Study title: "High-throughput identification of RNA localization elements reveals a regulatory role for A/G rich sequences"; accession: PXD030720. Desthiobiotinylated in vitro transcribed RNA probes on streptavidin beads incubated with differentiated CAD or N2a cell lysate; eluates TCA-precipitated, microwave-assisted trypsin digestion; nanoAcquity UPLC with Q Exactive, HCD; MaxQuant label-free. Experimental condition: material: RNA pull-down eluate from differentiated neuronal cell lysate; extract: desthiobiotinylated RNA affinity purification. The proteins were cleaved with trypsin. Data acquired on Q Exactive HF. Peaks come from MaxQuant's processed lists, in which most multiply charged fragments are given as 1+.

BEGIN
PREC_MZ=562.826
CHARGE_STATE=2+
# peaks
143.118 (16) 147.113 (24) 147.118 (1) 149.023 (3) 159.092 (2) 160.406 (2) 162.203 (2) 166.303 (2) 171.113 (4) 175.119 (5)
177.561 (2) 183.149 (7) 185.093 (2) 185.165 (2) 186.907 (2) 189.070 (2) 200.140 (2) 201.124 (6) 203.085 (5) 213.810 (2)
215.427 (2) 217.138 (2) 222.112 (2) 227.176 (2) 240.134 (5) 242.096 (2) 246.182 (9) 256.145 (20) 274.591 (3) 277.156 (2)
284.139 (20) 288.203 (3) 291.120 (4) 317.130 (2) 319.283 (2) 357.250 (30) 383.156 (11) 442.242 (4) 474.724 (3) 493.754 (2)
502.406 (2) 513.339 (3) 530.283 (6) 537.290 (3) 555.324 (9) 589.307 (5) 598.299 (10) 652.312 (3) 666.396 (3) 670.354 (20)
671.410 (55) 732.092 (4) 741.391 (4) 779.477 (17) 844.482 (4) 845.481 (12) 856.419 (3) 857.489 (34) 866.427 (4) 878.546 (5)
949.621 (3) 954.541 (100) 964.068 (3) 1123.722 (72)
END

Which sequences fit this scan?
AVPWSAGVPIK (prob. 99%)

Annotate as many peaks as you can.
y1 +K at 147.113 | y3 +PI at 357.250 | y5 +GV at 513.339 | y7 +SA at 671.410 | y8 +W at 857.489 | y9 +P at 954.541 | b2 +AV at 171.113 | a2 at 143.118 | PW-CO internal at 256.145 | PW internal at 284.139 | PWSAGV internal at 598.299 | immonium W at 159.092

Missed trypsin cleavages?
None were missed.

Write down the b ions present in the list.
b2.

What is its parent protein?
Dimethyladenosine transferase 2, mitochondrial (Tfb2m, Q3TL26), residues 178 to 188.